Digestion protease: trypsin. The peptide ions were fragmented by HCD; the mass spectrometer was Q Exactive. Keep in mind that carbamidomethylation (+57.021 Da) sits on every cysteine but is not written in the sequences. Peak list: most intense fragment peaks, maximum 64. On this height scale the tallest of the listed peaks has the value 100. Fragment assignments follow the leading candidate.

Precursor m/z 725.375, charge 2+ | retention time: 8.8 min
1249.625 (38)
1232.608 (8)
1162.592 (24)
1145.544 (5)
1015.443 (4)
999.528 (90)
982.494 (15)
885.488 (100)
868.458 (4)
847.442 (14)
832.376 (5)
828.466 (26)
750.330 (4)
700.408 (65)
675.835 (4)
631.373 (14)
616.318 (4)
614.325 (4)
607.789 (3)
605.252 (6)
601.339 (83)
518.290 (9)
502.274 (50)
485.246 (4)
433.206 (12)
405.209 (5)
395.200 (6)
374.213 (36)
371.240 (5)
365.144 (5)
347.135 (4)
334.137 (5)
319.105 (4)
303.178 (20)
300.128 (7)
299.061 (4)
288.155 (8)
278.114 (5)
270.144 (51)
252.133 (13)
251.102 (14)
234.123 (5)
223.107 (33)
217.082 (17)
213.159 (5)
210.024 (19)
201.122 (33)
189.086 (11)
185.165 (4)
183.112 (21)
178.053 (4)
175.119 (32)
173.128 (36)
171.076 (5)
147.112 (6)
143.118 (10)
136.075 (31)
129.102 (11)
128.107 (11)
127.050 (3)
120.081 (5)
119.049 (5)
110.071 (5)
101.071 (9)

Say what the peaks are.
y1 +R	175.12
y2 +Q	303.18
y3 +A	374.21
y4 +Q	502.27
y5 +V	601.34
y6 +V	700.41
y7 +Q	828.47
y8 +G	885.49
y9 +N	999.53
y10 +Y	1162.59
y11 +S	1249.63
y12 2+ +T	675.84
b2 +VT	201.12
b3 +S	288.16
y4-NH3	485.25
y8-NH3	868.46
y9-NH3	982.49
y11-NH3	1232.61
y11-H2O 2+	616.32
b2-H2O	183.11
b3-H2O	270.14
b4-H2O	433.21
b6-NH3	605.25
b8-NH3	832.38
a2	173.13
int(TS-H2O)	171.08
int(TS)	189.09
int(SY-CO)	223.11
int(SY)	251.10
int(YN)	278.11
int(NGQ)	300.13
int(SYN-H2O)	347.14
int(SYN)	365.14
Imm-Q	101.07
Imm-Y	136.08

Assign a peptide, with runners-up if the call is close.
VTSYNGQVVQAQR [near certain, 99%]